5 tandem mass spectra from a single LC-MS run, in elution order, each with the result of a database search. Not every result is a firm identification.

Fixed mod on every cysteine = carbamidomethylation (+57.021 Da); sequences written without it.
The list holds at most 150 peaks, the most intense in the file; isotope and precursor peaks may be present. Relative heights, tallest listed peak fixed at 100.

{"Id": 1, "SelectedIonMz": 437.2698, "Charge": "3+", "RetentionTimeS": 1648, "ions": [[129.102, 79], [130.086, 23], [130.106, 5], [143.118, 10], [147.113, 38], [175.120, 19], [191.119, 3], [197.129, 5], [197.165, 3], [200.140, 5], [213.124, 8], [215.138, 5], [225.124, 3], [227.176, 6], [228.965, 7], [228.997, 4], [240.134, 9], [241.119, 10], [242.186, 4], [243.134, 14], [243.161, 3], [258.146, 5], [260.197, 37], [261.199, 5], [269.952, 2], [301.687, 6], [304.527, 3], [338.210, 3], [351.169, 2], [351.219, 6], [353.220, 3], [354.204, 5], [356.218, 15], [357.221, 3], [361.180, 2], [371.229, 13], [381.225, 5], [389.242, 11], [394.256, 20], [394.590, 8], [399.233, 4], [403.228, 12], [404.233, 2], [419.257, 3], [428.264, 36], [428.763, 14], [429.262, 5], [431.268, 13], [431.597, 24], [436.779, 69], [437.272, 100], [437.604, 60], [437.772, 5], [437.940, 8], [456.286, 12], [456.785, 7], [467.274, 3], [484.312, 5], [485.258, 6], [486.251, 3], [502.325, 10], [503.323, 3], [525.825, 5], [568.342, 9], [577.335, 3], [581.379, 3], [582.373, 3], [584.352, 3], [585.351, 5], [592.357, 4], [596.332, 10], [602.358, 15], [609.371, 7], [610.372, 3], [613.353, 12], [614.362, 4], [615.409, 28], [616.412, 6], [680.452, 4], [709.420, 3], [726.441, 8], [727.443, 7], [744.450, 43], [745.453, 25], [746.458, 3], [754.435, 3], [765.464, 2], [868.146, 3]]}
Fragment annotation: 175.12 y1, 191.12 b3-H2O(2+), 215.14 a2, 225.12 b2-H2O, 240.13 b4-NH3(2+), 243.13 b2, 301.69 y5(2+), 304.53 y8(3+), 351.22 y6(2+), 371.23 K[+14.0157]ID internal, 381.23 b3-H2O, 394.26 y10(3+), 394.59 y10(3+) isotope, 399.23 b3, 403.23 y3, 404.23 y3 isotope, 431.27 precursor-H2O(3+), 431.60 precursor-NH3(3+), 437.27 precursor(3+), 437.60 precursor(3+) isotope, 437.94 precursor(3+) 2nd isotope, 456.29 y8(2+), 456.79 y8(2+) isotope, 502.33 b9-NH3(2+), 525.83 y9-NH3(2+), 568.34 b10(2+), 581.38 a5, 582.37 y10-NH3(2+), 584.35 y5-H2O, 592.36 b5-NH3, 602.36 y5, 609.37 b5, 610.37 b5 isotope, 765.46 b7
Suggested sequence: ELRPLVGK[+14.0157]IDR
Confidence in the match: very likely, 90%
Competing matches: none found

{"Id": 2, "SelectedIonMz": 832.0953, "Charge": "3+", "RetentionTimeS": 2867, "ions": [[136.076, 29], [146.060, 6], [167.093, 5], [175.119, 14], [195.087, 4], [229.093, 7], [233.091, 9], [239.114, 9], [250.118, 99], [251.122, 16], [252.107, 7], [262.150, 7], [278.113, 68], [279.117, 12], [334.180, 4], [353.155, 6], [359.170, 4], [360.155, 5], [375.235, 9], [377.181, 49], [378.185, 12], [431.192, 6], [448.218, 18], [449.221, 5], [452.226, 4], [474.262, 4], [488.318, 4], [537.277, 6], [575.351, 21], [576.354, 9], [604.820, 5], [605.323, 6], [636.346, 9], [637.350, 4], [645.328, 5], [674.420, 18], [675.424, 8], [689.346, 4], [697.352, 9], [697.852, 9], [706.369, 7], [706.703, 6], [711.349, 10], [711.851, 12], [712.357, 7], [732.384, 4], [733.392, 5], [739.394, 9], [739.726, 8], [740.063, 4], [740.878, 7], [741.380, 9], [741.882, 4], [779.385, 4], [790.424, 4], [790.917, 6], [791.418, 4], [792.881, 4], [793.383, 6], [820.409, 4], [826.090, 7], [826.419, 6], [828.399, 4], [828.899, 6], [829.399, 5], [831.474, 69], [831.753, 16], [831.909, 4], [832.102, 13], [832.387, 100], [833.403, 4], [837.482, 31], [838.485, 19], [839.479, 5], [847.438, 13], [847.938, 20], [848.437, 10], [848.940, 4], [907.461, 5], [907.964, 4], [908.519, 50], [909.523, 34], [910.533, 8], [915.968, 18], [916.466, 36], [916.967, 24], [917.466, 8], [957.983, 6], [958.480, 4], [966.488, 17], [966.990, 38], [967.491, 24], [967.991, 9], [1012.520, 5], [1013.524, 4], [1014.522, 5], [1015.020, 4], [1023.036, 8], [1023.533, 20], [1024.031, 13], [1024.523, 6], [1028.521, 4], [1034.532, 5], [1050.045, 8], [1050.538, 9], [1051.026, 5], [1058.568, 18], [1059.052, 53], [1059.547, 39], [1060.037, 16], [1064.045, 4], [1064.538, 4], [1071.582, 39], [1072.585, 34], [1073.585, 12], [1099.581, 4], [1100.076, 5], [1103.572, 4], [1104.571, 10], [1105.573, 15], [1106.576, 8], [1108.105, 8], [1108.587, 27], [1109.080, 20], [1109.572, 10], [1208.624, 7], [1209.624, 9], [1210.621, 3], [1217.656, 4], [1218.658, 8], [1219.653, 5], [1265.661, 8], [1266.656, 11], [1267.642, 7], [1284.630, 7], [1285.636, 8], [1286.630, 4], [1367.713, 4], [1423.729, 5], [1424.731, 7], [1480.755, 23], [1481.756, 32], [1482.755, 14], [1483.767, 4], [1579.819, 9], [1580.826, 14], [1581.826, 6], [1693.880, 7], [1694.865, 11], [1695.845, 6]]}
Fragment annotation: 136.08 imm(Y), 167.09 GH-CO internal, 175.12 y1, 195.09 GH internal, 239.11 TH internal, 250.12 a2, 251.12 a2 isotope, 252.11 HN internal, 262.15 y2, 278.11 b2, 279.12 b2 isotope, 353.16 THN internal, 359.17 b3-H2O, 360.16 b3-NH3, 375.24 y3, 377.18 b3, 378.19 b3 isotope, 431.19 b4-NH3, 448.22 b4, 449.22 b4 isotope, 452.23 THNV internal, 488.32 y4, 575.35 y5, 576.35 y5 isotope, 604.82 y10(2+), 605.32 y10(2+) isotope, 645.33 b6-NH3, 674.42 y6, 675.42 y6 isotope, 711.35 b14(2+), 711.85 b14(2+) isotope, 712.36 b14(2+) 2nd isotope, 740.88 y14(2+), 741.38 y14(2+) isotope, 741.88 y14(2+) 2nd isotope, 792.88 b15(2+), 793.38 b15(2+) isotope, 828.40 b16(2+), 828.90 b16(2+) isotope, 829.40 b16(2+) 2nd isotope, 837.48 y7, 838.49 y7 isotope, 847.44 y16(2+), 847.94 y16(2+) isotope, 848.44 y16(2+) 2nd isotope, 848.94 y16(2+) 3rd isotope, 908.52 y8, 909.52 y8 isotope, 910.53 y8 2nd isotope, 915.97 y17(2+), 916.47 y17(2+) isotope, 916.97 y17(2+) 2nd isotope, 917.47 y17(2+) 3rd isotope, 957.98 y18-NH3(2+), 958.48 y18-NH3(2+) isotope, 966.49 y18(2+), 966.99 y18(2+) isotope, 967.49 y18(2+) 2nd isotope, 967.99 y18(2+) 3rd isotope, 1012.52 b9, 1013.52 b9 isotope, 1014.52 y19-NH3(2+), 1015.02 y19-NH3(2+) isotope, 1023.04 y19(2+), 1023.53 y19(2+) isotope, 1024.03 y19(2+) 2nd isotope, 1024.52 y19(2+) 3rd isotope, 1050.05 y20-NH3(2+), 1050.54 y20-NH3(2+) isotope, 1071.58 y9, 1072.59 y9 isotope, 1073.59 y9 2nd isotope, 1265.66 y11, 1266.66 y11 isotope, 1284.63 b13, 1285.64 b13 isotope, 1286.63 b13 2nd isotope, 1423.73 y13, 1424.73 y13 isotope, 1480.76 y14, 1481.76 y14 isotope, 1482.76 y14 2nd isotope, 1483.77 y14 3rd isotope, 1579.82 y15, 1580.83 y15 isotope, 1581.83 y15 2nd isotope
Suggested sequence: NYVALTHNVGGTGHYAYVSILSR selected as M+2
Confidence in the match: near certain, 99%
Competing matches: none found

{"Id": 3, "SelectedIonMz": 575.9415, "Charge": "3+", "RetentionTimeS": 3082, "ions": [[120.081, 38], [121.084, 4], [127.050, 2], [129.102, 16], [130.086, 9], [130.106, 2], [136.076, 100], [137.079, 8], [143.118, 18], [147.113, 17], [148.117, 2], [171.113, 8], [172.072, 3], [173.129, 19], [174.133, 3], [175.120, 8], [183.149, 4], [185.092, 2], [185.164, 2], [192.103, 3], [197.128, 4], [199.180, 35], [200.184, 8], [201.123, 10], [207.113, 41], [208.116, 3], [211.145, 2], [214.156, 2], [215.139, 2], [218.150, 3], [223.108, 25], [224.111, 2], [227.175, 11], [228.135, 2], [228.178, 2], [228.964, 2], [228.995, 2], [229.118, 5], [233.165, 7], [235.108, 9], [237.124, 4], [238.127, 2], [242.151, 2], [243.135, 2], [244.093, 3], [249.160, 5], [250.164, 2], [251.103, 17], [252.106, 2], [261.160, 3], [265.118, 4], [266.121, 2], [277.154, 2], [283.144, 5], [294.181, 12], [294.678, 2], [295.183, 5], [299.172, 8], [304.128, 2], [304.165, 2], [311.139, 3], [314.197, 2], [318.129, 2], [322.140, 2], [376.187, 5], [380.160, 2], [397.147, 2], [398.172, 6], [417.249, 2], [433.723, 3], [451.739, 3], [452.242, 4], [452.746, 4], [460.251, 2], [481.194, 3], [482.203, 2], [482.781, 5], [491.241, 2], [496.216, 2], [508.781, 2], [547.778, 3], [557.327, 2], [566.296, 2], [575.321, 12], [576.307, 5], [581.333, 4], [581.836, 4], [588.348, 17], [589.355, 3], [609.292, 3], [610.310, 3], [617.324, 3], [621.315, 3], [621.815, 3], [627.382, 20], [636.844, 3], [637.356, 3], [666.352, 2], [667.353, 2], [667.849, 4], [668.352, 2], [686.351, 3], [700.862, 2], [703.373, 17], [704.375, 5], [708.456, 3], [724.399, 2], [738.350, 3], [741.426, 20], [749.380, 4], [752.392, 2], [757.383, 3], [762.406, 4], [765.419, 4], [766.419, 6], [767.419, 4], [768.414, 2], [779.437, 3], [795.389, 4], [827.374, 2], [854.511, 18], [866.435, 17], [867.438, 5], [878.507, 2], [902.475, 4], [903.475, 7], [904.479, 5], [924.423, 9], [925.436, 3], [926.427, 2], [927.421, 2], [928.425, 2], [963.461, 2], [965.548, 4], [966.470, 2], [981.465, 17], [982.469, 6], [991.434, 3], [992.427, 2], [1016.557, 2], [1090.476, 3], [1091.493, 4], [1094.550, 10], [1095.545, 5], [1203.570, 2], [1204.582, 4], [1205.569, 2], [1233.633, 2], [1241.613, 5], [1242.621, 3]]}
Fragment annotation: 120.08 imm(F), 121.08 imm(F) isotope, 129.10 y1-H2O, 130.09 y1-NH3, 130.11 y1-H2O isotope, 136.08 imm(Y), 137.08 imm(Y) isotope, 143.12 GL-CO internal, 147.11 y1, 148.12 y1 isotope, 171.11 GL internal, 201.12 LD-CO internal, 207.11 a2, 208.12 a2 isotope, 223.11 YS-CO internal, 224.11 YS-CO internal isotope, 229.12 LD internal, 233.17 FL-CO internal, 235.11 b2, 251.10 YS internal, 252.11 YS internal isotope, 261.16 FL internal, 283.14 YF-CO internal, 294.68 y5(2+), 304.13 b3-H2O, 311.14 YF internal, 322.14 b3, 376.19 FLD internal, 380.16 SYF-H2O internal, 398.17 SYF internal, 433.72 y7(2+), 491.24 y8(2+), 547.78 y9(2+), 588.35 y5, 589.36 y5 isotope, 621.32 y10(2+), 621.82 y10(2+) isotope, 686.35 y6-NH3, 703.37 y6, 704.38 y6 isotope, 866.44 y7, 867.44 y7 isotope, 963.46 y8-H2O, 981.47 y8, 982.47 y8 isotope, 1094.55 y9, 1095.55 y9 isotope, 1241.61 y10, 1242.62 y10 isotope
Suggested sequence: AYSYFLDYN[+0.9840]GLRDK
Confidence in the match: near certain, 99%
Competing matches: none found

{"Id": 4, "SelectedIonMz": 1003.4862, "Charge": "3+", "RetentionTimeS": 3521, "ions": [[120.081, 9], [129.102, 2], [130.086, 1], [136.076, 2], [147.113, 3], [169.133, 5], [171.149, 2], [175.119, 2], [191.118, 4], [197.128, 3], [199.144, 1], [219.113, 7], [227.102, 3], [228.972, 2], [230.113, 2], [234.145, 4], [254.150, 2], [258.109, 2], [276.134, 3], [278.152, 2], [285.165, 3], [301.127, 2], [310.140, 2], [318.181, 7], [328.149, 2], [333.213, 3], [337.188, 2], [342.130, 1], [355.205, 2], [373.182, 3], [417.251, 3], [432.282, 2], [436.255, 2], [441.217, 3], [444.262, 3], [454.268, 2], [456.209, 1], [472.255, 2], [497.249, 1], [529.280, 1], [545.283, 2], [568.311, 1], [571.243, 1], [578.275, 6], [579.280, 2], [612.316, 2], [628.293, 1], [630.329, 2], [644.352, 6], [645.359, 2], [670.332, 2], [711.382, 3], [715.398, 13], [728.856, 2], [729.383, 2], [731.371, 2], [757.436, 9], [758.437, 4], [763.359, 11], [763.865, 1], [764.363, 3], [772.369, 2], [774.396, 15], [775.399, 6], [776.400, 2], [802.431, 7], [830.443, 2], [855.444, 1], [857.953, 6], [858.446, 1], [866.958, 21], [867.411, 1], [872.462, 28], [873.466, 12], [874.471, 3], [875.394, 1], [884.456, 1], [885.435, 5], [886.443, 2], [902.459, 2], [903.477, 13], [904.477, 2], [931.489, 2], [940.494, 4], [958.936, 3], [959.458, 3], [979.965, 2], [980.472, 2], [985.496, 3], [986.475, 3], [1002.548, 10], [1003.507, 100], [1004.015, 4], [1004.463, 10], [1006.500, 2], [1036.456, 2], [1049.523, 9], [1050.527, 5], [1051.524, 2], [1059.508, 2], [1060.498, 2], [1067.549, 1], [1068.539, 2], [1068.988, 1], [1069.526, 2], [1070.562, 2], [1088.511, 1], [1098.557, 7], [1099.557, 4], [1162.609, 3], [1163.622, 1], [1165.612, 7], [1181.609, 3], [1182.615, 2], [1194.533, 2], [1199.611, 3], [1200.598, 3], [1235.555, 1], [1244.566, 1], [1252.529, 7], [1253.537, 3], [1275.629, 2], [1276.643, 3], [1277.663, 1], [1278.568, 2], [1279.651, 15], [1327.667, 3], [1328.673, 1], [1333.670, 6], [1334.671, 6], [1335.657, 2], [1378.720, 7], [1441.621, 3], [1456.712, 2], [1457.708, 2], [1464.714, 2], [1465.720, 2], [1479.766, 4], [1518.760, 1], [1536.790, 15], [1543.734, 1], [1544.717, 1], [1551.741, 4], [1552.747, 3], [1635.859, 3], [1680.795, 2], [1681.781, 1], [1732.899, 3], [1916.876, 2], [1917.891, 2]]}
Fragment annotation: 120.08 imm(F), 129.10 y1-H2O, 130.09 y1-NH3, 136.08 imm(Y), 147.11 y1, 278.15 y2, 285.17 b2, 310.14 PET-H2O internal, 328.15 PET internal, 342.13 DPE internal, 441.22 y3, 456.21 PETQ internal, 472.26 FQPV internal, 497.25 PVHY internal, 545.28 b4, 578.28 y4, 579.28 y4 isotope, 628.29 PVHYM internal, 644.35 b5, 645.36 b5 isotope, 728.86 b12(2+), 757.44 b6, 758.44 b6 isotope, 763.36 b13-H2O(2+), 763.87 b13-H2O(2+) isotope, 772.37 b13(2+), 774.40 y6, 775.40 y6 isotope, 776.40 y6 2nd isotope, 855.44 b7-NH3, 872.46 b7, 873.47 b7 isotope, 874.47 b7 2nd isotope, 885.44 y7-NH3, 886.44 y7-NH3 isotope, 902.46 y7, 979.97 b17(2+), 980.47 b17(2+) isotope, 1049.52 y8, 1050.53 y8 isotope, 1051.52 y8 2nd isotope, 1070.56 a9, 1098.56 b9, 1099.56 b9 isotope, 1162.61 y9, 1163.62 y9 isotope, 1199.61 b10, 1276.64 y10, 1327.67 b11, 1328.67 b11 isotope, 1333.67 y11, 1334.67 y11 isotope, 1456.71 b12, 1457.71 b12 isotope, 1464.71 y12, 1465.72 y12 isotope, 1543.73 b13, 1551.74 y13, 1552.75 y13 isotope, 1680.80 y14
Suggested sequence: RQPYVIDPETQESMGNIFQPVHYMK selected as M+1
Confidence in the match: near certain, 99%
Competing matches: none found

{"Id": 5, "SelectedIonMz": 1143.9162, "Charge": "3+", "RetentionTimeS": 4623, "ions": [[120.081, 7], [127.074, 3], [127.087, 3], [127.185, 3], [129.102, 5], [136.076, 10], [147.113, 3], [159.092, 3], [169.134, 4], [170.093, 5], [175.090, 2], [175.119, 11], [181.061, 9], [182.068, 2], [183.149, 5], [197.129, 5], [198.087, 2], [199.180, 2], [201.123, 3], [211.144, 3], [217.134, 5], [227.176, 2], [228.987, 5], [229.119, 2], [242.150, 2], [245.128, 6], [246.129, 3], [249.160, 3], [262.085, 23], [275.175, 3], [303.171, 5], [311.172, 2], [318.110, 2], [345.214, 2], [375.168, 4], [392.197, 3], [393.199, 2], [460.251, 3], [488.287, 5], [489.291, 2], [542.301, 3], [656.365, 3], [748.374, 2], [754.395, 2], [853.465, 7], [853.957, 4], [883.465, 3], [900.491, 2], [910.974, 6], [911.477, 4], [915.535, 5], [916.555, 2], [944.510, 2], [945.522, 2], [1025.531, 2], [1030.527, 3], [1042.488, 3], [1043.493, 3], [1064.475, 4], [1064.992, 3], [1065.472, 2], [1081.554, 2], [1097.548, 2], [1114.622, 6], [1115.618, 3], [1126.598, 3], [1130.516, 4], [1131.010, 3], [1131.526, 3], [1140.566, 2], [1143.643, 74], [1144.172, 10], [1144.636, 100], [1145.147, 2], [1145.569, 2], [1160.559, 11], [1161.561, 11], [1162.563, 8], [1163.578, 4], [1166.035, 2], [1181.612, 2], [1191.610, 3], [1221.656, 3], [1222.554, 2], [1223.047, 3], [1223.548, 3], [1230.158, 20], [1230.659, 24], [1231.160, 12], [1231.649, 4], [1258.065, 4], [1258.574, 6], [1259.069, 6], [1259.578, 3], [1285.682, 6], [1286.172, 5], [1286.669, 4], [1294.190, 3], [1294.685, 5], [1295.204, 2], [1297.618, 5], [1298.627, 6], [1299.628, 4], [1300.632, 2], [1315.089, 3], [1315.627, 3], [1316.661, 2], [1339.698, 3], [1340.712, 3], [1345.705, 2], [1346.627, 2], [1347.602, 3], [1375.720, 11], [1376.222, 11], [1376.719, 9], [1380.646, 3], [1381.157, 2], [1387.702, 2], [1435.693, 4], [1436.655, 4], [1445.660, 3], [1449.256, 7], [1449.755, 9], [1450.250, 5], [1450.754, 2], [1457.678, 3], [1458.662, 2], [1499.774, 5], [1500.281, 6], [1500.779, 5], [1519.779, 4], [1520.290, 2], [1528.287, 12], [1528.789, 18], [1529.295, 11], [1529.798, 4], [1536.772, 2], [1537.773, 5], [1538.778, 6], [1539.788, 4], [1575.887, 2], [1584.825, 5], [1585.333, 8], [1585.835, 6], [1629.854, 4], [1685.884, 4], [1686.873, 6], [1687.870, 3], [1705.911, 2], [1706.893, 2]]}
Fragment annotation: no assignments
Suggested sequence: no confident match

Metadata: Experimental condition: organism: Metallosphaera javensis; material: whole cells; treatment: none (host monoculture). The protease used was trypsin. Fragment spectra were generated by HCD and measured on Orbitrap Exploris 480.